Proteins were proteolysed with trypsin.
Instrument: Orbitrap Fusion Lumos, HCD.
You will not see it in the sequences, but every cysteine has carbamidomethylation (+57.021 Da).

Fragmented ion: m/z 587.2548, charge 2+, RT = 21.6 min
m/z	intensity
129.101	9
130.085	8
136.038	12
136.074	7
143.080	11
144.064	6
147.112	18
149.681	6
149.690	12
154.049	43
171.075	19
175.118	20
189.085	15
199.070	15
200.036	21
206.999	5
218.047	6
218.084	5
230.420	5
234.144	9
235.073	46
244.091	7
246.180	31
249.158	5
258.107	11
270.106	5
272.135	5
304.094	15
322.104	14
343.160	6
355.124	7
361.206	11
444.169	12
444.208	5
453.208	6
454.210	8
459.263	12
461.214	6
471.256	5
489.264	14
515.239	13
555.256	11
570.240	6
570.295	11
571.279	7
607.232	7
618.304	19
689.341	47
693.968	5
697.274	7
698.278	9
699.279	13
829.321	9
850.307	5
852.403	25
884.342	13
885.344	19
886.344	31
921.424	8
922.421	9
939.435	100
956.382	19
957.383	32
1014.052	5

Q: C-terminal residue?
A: Lysine [K].

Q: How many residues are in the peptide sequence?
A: 10 residues.

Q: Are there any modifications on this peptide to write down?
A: Yes. Mods: oxidation on M2.

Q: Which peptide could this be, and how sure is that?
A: SM(+15.99)SYAEQDVK
Estimated probability: 99%

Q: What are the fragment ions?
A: 147.112 y1, 246.180 y2, 361.206 y3, 489.264 y4, 618.304 y5, 689.341 y6, 852.403 y7, 939.435 y8, 235.073 b2, 322.104 b3, 129.101 y1-H2O, 130.085 y1-NH3, 471.256 y4-H2O, 921.424 y8-H2O, 461.214 y8-H2O^2+, 171.075 b2-CH4SO, 258.107 b3-CH4SO, 304.094 b3-H2O, 555.256 prec-CH4SO^2+, 244.091 int QD, 343.160 int QDV, 444.169 int AEQD, 136.074 immonium Y, 922.421 y8-H2O isotope